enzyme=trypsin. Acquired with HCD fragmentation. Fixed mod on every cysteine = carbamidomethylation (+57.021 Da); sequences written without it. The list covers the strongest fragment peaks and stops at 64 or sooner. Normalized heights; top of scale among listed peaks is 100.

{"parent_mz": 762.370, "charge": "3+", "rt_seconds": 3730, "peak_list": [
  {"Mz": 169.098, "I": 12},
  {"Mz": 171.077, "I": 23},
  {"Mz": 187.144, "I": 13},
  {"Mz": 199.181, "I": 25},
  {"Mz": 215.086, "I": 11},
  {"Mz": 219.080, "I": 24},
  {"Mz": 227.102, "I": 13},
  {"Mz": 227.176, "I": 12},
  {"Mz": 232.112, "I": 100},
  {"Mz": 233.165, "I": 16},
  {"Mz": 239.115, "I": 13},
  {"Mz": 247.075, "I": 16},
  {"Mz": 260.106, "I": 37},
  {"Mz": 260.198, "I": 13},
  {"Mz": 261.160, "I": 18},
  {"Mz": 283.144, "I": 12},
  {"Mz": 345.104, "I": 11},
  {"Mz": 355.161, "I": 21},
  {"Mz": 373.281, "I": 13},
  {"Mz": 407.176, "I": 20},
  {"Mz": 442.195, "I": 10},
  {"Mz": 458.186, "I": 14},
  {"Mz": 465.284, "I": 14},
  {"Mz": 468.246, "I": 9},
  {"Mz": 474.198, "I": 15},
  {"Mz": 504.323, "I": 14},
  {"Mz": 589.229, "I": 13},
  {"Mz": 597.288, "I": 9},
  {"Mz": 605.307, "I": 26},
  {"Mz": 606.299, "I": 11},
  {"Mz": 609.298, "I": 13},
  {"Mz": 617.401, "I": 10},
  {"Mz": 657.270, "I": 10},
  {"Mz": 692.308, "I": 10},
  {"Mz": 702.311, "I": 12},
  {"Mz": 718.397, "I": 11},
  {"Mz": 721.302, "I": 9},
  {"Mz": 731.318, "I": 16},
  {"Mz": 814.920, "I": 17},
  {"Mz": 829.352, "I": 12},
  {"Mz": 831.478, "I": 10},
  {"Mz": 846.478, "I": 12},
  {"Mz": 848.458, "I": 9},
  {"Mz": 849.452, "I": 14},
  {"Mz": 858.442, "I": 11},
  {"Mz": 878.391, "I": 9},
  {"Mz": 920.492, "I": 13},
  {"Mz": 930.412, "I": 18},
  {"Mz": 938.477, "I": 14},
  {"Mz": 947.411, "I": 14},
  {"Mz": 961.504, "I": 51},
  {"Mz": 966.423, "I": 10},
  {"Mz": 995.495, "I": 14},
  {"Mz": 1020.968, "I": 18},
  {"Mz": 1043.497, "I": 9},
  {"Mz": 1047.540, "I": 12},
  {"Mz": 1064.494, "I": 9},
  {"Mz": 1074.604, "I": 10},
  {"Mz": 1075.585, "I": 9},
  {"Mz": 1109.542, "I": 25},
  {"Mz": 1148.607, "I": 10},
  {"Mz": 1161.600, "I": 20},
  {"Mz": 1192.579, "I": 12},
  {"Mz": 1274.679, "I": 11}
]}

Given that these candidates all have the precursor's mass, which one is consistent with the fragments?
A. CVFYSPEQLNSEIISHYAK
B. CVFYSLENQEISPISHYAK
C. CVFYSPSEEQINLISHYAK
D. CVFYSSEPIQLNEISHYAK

Choice A (CVFYSPEQLNSEIISHYAK). Compare the matched b and y ions: 11 for A, 7 for B, 8 for C and 7 for D.

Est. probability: 0.98
Fragment ions: a2 (232.11); b2 (260.11); internal PEQ (355.16); b3 (407.18); internal SPEQ (442.20); internal PEQL (468.25); y5 (605.31); b5 (657.27); y6 (718.40); y14++ (814.92); y7 (831.48); y15++ (858.44); y9 (1047.54); y10 (1161.60); y11 (1274.68)